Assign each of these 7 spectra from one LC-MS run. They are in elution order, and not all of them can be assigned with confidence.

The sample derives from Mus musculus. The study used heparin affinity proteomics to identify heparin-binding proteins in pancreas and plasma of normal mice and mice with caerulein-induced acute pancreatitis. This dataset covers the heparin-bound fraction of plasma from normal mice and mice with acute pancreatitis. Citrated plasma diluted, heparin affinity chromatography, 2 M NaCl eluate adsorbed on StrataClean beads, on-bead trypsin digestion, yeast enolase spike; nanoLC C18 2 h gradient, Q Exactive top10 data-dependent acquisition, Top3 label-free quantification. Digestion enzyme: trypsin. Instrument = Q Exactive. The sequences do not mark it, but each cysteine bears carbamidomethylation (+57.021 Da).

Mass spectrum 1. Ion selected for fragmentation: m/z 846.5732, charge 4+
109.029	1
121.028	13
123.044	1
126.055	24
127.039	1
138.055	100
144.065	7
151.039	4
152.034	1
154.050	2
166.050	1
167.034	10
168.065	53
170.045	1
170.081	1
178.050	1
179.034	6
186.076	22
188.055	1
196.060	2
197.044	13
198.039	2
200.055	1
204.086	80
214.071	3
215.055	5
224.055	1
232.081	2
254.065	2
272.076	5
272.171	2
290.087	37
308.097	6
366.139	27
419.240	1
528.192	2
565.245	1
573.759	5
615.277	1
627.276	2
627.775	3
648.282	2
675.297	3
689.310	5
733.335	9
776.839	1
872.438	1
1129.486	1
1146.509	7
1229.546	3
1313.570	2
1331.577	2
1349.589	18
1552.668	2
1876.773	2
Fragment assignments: 272.171: y(2) +PR; 419.240: y(3) +F; 872.438: y(7); 138.055: oxonium HexNAc fragment; 144.065: oxonium HexNAc fragment; 168.065: oxonium HexNAc-2H2O; 186.076: oxonium HexNAc-H2O; 204.086: oxonium HexNAc; 290.087: oxonium NeuGc-H2O; 308.097: oxonium NeuGc; 366.139: oxonium HexHexNAc; 528.192: oxonium Hex2HexNAc; 573.759: Y0++; 675.297: Y1++; 776.839: Y2++; 1146.509: Y0; 1349.589: Y1; 1552.668: Y2; 1876.773: Y4
Potential peptides:
1. N(+2236.76)CSTQHFPR - 0.90
Measured neutral mass: 3382.264 Da

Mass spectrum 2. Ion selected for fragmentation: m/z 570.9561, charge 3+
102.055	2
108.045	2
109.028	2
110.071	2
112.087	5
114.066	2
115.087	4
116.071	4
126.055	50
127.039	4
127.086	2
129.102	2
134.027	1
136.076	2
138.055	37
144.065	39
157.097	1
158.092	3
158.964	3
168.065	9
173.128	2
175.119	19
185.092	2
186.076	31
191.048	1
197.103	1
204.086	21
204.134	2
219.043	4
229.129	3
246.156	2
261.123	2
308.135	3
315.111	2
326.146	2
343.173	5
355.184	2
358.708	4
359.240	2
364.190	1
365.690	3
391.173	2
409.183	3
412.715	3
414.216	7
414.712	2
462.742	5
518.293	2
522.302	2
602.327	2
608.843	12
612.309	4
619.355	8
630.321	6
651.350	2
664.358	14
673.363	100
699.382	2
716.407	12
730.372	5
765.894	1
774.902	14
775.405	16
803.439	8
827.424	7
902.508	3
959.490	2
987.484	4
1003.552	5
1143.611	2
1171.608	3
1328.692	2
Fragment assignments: 175.119: y(1) +R; 246.156: y(2) +A; 359.240: y(3) +I; 522.302: y(4) +Y; 619.355: y(5) +P; 716.407: y(6) +P; 358.708: y(6)++; 803.439: y(7) +S; 902.508: y(8) +V; 1003.552: y(9) +T; 608.843: y(11)++ +GR; 343.173: b(3) +EGR; 630.321: b(6) +TVS; 364.190: b(7)++ +P; 412.715: b(8)++ +P; 987.484: b(9) +Y; 1171.608: b(11) +IA; 158.092: y(1)-NH3; 229.129: y(2)-NH3; 602.327: y(5)-NH3; 699.382: y(6)-NH3; 326.146: b(3)-NH3; 612.309: b(6)-H2O; 355.184: b(7)-H2O++; 102.055: a(1); 959.490: a(9); 1143.611: a(11); 138.055: oxonium HexNAc fragment; 144.065: oxonium HexNAc fragment; 168.065: oxonium HexNAc-2H2O; 186.076: oxonium HexNAc-H2O; 204.086: oxonium HexNAc; 673.363: Y0++; 774.902: Y1++; 157.097: int(SP-CO); 185.092: int(SP); 261.123: int(PY); 112.087: Imm-R-NH3; 136.076: Imm-Y; 775.405: Y1++ M+1
Potential peptides:
1. EGRTVSPPYIAR plus O-linked sugar of composition HexNAc1Hex1 (+365.132 Da), site not determined - 0.90
Measured neutral mass: 1709.846 Da

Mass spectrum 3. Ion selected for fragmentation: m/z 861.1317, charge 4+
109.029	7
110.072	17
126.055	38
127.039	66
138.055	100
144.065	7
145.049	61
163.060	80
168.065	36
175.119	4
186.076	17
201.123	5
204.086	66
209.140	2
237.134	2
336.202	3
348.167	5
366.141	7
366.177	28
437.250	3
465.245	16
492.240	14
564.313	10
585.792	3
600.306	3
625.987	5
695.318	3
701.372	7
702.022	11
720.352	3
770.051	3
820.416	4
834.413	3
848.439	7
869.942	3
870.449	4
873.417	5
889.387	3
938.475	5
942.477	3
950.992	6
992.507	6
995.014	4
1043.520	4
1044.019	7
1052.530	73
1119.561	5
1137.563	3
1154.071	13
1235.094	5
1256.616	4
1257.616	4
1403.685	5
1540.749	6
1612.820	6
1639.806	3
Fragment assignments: 175.119: y(1) +R; 366.177: b(3) +DIH; 465.245: b(4) +V; 564.313: b(5) +V; 701.372: b(6) +H; 848.439: b(7) +F; 585.792: b(10)++ +HGQ; 1612.820: b(14); 348.167: b(3)-H2O; 201.123: a(2); 437.250: a(4); 138.055: oxonium HexNAc fragment; 144.065: oxonium HexNAc fragment; 168.065: oxonium HexNAc-2H2O; 186.076: oxonium HexNAc-H2O; 204.086: oxonium HexNAc; 366.141: oxonium HexHexNAc; 702.022: Y1+++; 950.992: Y0++; 1052.530: Y1++; 1154.071: Y2++; 1235.094: Y3++; 209.140: int(HV-CO); 237.134: int(HV); 336.202: int(HVV); 110.072: Imm-H
Potential peptides:
1. DIHVVHFHGQTLLDN(+1540.53)R - 0.90
Measured neutral mass: 3440.498 Da

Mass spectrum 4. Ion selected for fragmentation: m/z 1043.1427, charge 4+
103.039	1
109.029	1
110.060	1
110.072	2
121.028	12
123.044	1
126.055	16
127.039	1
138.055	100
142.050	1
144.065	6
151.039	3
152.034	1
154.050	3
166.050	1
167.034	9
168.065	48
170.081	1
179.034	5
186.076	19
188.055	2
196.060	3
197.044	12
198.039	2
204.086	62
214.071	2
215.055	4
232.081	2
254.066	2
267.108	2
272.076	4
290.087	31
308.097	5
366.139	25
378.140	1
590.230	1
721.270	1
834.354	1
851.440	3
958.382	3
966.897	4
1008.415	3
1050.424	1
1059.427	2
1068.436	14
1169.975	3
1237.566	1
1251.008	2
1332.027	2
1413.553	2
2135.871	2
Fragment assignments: 267.108: b(2) +HE; 590.230: b(5) +EGH; 721.270: b(6) +M; 834.354: b(7) +L; 378.140: b(3)-H2O; 138.055: oxonium HexNAc fragment; 144.065: oxonium HexNAc fragment; 168.065: oxonium HexNAc-2H2O; 186.076: oxonium HexNAc-H2O; 204.086: oxonium HexNAc; 290.087: oxonium NeuGc-H2O; 308.097: oxonium NeuGc; 366.139: oxonium HexHexNAc; 966.897: Y0++; 1068.436: Y1++; 1169.975: Y2++; 1251.008: Y3++; 1332.027: Y4++; 2135.871: Y1; 110.072: Imm-H
Potential peptides:
1. HEEGHMLN(+2236.76)CTCFGQGR - 0.90
Measured neutral mass: 4168.542 Da

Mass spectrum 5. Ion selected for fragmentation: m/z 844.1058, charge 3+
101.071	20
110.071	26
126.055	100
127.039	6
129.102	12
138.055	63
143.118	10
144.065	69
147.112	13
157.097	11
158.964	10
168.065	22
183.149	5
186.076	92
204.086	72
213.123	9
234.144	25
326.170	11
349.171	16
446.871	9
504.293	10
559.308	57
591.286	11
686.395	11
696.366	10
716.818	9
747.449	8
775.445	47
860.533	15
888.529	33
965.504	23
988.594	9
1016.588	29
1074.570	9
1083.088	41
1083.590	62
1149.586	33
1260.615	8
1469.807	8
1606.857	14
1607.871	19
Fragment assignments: 147.112: y(1) +K; 234.144: y(2) +S; 349.171: y(3) +D; 559.308: y(5) +PI; 696.366: y(6) +H; 965.504: y(9) +PTA; 1149.586: y(11) +PS; 504.293: b(4); 775.445: b(7) +LSA; 888.529: b(8) +I; 1016.588: b(9) +Q; 1469.807: b(14); 1606.857: b(15) +H; 129.102: y(1)-H2O; 1260.615: y(12)-NH3; 686.395: b(6)-H2O; 747.449: a(7); 860.533: a(8); 988.594: a(9); 138.055: oxonium HexNAc fragment; 144.065: oxonium HexNAc fragment; 168.065: oxonium HexNAc-2H2O; 186.076: oxonium HexNAc-H2O; 204.086: oxonium HexNAc; 1083.088: Y0++; 326.170: int(PID); 591.286: int(PSPTAH); 101.071: Imm-Q; 110.071: Imm-H; 1083.590: Y0++ M+1; 1607.871: b(15) M+1
Potential peptides:
1. RTFVLSAIQPSPTAHPIDSK plus O-linked sugar of composition HexNAc1Hex1 (+365.132 Da), site not determined - 0.90
Measured neutral mass: 2529.296 Da

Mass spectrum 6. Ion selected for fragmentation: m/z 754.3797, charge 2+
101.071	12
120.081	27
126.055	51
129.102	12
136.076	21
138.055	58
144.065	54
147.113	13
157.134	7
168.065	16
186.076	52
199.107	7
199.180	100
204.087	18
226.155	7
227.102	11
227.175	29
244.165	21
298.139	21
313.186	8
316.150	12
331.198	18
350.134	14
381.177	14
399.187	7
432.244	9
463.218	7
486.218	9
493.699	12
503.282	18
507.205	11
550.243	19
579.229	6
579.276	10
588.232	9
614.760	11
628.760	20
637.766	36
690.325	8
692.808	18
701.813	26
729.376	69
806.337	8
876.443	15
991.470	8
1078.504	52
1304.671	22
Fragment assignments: 147.113: y(1) +K; 244.165: y(2) +P; 331.198: y(3) +S; 432.244: y(4) +T; 503.282: y(5) +A; 729.376: y(7) +PE; 876.443: y(8) +F; 991.470: y(9) +D; 1078.504: y(10) +S; 227.175: b(2) +LI; 129.102: y(1)-H2O; 226.155: y(2)-H2O; 313.186: y(3)-H2O; 199.180: a(2); 138.055: oxonium HexNAc fragment; 144.065: oxonium HexNAc fragment; 168.065: oxonium HexNAc-2H2O; 186.076: oxonium HexNAc-H2O; 204.087: oxonium HexNAc; 1304.671: Y0; 199.107: int(PE-CO); 227.102: int(PE); 298.139: int(PEA); 316.150: int(ISD); 350.134: int(SDF); 399.187: int(PEAT); 463.218: int(ISDF); 486.218: int(PEATS); 120.081: Imm-F
Potential peptides:
1. LISDFPEATSPK + O-linked sugar of composition HexNAc1 (+203.079 Da) (site open) - 0.90
Measured neutral mass: 1506.745 Da

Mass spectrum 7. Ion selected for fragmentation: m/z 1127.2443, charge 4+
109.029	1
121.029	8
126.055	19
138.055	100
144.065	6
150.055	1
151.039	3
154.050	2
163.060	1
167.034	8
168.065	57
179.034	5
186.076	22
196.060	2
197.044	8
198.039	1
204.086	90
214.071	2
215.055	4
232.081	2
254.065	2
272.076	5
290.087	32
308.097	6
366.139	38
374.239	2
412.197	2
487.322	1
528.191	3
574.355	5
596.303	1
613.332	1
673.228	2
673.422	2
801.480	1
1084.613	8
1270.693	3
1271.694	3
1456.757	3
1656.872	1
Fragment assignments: nothing assigned
Potential peptides: no confident match
Measured neutral mass: 4504.948 Da